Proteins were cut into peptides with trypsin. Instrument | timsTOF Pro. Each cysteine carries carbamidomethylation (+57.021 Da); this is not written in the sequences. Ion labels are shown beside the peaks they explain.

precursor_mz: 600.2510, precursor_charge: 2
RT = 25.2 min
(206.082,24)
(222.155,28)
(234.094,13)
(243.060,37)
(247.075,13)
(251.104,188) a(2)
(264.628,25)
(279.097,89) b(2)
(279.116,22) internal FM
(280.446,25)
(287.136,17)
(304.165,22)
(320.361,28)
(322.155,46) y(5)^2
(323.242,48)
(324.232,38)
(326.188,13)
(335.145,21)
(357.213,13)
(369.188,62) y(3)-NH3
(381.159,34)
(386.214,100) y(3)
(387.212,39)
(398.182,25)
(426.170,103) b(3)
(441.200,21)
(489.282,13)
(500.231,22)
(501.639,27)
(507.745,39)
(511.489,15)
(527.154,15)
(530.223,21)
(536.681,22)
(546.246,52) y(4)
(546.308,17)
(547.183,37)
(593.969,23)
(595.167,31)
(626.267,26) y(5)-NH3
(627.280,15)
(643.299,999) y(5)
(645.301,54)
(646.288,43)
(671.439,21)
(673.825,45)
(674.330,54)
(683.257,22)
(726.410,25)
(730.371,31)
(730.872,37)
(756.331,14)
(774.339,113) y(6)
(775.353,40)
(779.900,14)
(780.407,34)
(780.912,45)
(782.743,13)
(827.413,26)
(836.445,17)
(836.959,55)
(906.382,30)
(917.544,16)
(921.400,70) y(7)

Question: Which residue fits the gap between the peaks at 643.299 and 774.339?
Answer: A gap of 131.040 fits methionine (M), residue mass 131.040.

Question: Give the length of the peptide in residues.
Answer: Length: 9 residues.

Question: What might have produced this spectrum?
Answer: DYFMPCPNR
Probability: 99%